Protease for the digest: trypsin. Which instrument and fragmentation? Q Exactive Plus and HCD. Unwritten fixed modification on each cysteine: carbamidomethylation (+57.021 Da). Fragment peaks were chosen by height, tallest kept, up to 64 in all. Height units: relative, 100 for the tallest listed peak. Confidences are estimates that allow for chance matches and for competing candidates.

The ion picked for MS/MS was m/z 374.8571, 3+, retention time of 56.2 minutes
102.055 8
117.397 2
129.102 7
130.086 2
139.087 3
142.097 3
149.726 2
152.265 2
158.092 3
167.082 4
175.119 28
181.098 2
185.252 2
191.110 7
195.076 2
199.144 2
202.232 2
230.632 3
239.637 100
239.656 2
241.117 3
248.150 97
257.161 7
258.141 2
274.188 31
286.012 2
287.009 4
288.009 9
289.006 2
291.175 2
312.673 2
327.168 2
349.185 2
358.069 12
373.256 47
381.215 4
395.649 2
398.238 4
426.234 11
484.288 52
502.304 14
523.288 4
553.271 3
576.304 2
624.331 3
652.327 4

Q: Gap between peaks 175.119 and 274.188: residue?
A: Difference 99.069, in line with valine (V) (residue mass 99.068).

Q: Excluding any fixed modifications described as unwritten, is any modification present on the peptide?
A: Yes. Modification entry: phosphorylation on S4.

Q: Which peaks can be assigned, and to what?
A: imm(E) (102.055), y1-NH3 (158.092), y1 (175.119), int VV (199.144), b2-NH3 (241.117), y2-NH3 (257.161), b2 (258.141), y2 (274.188), y5-H2O++ (291.175), y3 (373.256), b4-H3PO4 (426.234), y4-H2O (484.288), y4 (502.304), b5-H3PO4 (523.288), b6-H3PO4 (652.327)

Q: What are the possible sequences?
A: KEVS[Phospho]PEVVR
Probability correct: 98%

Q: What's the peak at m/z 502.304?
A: The peak at m/z 502.304 is y4: the last 4 residues (EVVR), charge 1+.

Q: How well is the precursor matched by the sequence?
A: m/z calculated: 374.8567. Resulting error: +1.1 ppm.